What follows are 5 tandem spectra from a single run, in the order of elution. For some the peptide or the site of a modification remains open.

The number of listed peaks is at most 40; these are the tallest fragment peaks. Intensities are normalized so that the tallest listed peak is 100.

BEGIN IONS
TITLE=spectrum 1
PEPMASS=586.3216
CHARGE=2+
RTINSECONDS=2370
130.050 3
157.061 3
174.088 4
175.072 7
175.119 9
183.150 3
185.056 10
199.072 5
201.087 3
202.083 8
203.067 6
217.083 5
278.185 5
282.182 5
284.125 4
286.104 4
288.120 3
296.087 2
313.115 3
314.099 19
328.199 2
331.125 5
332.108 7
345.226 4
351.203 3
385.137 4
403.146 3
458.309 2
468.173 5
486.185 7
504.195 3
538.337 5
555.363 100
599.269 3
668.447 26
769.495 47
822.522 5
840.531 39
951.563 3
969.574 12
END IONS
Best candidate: N[+0.9840]SEATLPIAVR
Probability correct: 0.99
Formula: C50H86N14O18
Precursor mass error: +3.6 ppm
Matched peaks:
- 175.07: a2
- 175.12: y1
- 185.06: b2-H2O
- 199.07: internal-SE-H2O
- 201.09: internal-EA
- 203.07: b2
- 217.08: internal-SE
- 278.19: y5 2+
- 282.18: internal-PIA
- 288.12: internal-SEA
- 314.10: b3-H2O
- 328.20: y3-NH3
- 332.11: b3
- 345.23: y3
- 385.14: b4-H2O
- 403.15: b4
- 458.31: y4
- 486.19: b5-H2O
- 504.20: b5
- 538.34: y5-NH3
- 555.36: y5
- 599.27: b6-H2O
- 668.45: y6
- 769.50: y7
- 822.52: y8-H2O
- 840.53: y8
- 951.56: y9-H2O
- 969.57: y9

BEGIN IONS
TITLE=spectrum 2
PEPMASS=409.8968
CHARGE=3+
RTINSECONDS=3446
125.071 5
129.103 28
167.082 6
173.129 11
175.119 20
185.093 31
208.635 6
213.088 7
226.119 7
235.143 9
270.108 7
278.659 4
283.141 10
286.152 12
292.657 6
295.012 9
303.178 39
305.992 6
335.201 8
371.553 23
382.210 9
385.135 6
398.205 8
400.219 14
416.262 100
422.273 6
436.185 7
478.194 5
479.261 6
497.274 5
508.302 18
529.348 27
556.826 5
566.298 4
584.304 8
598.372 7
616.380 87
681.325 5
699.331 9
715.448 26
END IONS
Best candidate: DPGDKVSILQR
Probability correct: 0.99
Formula: C52H90N16O18
Precursor mass error: +5.4 ppm
Matched peaks:
- 175.12: y1
- 185.09: a2
- 208.64: y3 2+
- 213.09: b2
- 270.11: b3
- 286.15: y2-NH3
- 303.18: y2
- 371.55: y10 3+
- 385.14: b4
- 398.21: internal-PGDK
- 400.22: internal-GDKV
- 416.26: y3
- 422.27: y7 2+
- 497.27: internal-PGDKV
- 508.30: y9 2+
- 529.35: y4
- 556.83: y10 2+
- 584.30: internal-PGDKVS
- 598.37: y5-H2O
- 616.38: y5
- 681.33: b7-H2O
- 699.33: b7
- 715.45: y6

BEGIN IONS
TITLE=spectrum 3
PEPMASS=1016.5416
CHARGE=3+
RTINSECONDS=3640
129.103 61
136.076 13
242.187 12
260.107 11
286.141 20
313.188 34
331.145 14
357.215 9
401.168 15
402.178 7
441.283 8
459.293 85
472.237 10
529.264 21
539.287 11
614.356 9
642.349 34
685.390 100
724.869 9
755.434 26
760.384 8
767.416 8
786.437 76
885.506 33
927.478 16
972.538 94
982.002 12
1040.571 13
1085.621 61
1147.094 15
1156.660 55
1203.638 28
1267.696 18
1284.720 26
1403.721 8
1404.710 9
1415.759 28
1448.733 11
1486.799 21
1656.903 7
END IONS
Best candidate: IKDN[+0.9840]GIIGDIYSTGLAMQALSVTPEPSKK
Probability correct: 0.99
Formula: C134H223N33O45S
Precursor mass error: +4.4 ppm
Matched peaks:
- 129.10: y1-H2O
- 136.08: Y immonium
- 242.19: b2
- 260.11: internal-MQ
- 286.14: internal-N[+0.9840]GI
- 313.19: internal-QAL
- 331.15: internal-AMQ
- 357.22: b3
- 401.17: internal-DN[+0.9840]GI
- 402.18: internal-AMQA
- 441.28: y4-H2O
- 459.29: y4
- 472.24: b4
- 529.26: b5
- 539.29: internal-PEPSK
- 614.36: a6
- 642.35: b6
- 685.39: y6
- 724.87: b14 2+
- 755.43: b7
- 786.44: y7
- 885.51: y8
- 927.48: b9
- 972.54: y9
- 982.00: b19 2+
- 1040.57: b10
- 1085.62: y10
- 1147.09: y22 2+
- 1156.66: y11
- 1203.64: b11
- 1267.70: y12-NH3
- 1284.72: y12
- 1403.72: y27 2+
- 1415.76: y13
- 1448.73: b14
- 1486.80: y14
- 1656.90: y16

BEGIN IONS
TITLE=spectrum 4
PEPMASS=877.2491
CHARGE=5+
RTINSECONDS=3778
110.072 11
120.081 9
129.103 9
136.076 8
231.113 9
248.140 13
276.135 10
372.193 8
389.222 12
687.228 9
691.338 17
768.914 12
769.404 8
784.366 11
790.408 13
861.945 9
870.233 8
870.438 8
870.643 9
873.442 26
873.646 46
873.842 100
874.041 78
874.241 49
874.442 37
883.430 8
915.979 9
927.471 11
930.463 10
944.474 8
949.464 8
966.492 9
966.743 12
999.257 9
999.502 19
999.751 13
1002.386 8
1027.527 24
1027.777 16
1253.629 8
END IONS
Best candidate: QFLMSDKPLHLEASLDKEIYYHGEPISVNVHVTNNTNK with an M+1 precursor
Probability correct: 0.60
Matched peaks:
- 110.07: H immonium
- 120.08: F immonium
- 129.10: y1-H2O
- 136.08: Y immonium
- 248.14: a2
- 276.14: b2
- 372.19: b3-NH3
- 389.22: b3
- 691.34: y6
- 768.91: y14 2+
- 790.41: y7
- 861.95: y16 2+
- 873.44: prec-H2O 5+
- 873.65: prec-NH3 5+
- 873.84: prec-NH3 5+ isotope
- 874.04: prec-NH3 5+ 2nd isotope
- 874.24: prec-NH3 5+ 3rd isotope
- 927.47: y8
- 930.46: y17 2+

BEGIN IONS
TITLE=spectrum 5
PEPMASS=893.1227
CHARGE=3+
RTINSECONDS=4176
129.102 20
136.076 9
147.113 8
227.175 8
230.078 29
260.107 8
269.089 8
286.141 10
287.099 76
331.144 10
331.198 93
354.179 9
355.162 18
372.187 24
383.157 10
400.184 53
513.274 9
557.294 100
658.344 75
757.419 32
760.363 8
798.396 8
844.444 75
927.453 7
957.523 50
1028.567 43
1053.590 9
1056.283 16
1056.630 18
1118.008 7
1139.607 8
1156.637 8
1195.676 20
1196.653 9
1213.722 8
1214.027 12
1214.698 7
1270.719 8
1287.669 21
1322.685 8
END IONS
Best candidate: DNGIIGDIYSTGLAMQALSVTPEPSK
Probability correct: 0.99
Formula: C116H189N29O41S
Precursor mass error: +5.5 ppm
Matched peaks:
- 129.10: y1-H2O
- 136.08: Y immonium
- 147.11: y1
- 227.18: internal-II
- 230.08: b2
- 260.11: internal-MQ
- 269.09: b3-H2O
- 286.14: internal-IGD
- 287.10: b3
- 331.14: internal-AMQ
- 331.20: y3
- 372.19: a4
- 383.16: b4-NH3
- 400.18: b4
- 513.27: b5
- 557.29: y5
- 658.34: y6
- 757.42: y7
- 798.40: b8
- 844.44: y8
- 957.52: y9
- 1028.57: y10
- 1139.61: y22 2+
- 1156.64: y11
- 1287.67: y12

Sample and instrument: Species sampled: Homo sapiens. The digesting enzyme was trypsin. The fragmentation method was HCD.